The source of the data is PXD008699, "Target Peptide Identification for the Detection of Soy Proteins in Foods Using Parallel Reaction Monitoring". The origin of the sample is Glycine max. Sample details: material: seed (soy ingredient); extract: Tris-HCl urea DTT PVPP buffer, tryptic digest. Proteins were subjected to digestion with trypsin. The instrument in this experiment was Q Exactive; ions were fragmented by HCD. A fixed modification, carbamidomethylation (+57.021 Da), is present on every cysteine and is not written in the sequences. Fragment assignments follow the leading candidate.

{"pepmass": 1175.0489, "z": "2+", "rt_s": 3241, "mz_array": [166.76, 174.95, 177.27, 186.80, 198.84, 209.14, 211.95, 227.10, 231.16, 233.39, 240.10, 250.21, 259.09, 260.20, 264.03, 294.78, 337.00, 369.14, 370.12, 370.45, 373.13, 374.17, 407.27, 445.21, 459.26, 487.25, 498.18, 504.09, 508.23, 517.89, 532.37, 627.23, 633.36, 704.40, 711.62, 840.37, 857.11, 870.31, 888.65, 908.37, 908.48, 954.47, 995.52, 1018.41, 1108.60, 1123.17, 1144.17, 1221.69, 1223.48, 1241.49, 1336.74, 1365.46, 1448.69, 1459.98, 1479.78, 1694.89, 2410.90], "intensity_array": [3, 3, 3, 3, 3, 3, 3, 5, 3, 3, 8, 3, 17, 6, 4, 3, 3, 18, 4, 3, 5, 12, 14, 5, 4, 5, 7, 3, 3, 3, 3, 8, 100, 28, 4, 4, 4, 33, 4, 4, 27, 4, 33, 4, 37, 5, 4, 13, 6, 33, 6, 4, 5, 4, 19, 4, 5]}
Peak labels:
  260.20 y2+
  407.27 y3+
  633.36 y5+
  704.40 y6+
  908.48 y8+
  995.52 y9+
  1108.60 y10+
  1221.69 y11+
  1479.78 y14+
  240.10 b2+
  369.14 b3+
  498.18 b4+
  627.23 b5+
  870.31 b7+
  1241.49 b11+
  1223.48 b11-H2O+
  227.10 int. PE
  259.09 int. EE
  373.13 int. EEN
  374.17 int. PEF
  445.21 int. FAPE
  487.25 int. PEFL
Peptide candidates:
  (-17.03)-QQEEENEGSNILSGFAPEFLK	confident, 99%
Formula: C103H153N25O38; Calculated monoisotopic mass: 2348.0808 Da; Precursor error: +1.0 ppm; Intensity explained: 77%; Backbone bonds with an ion: 13 of 20; Protein's organism: Glycine max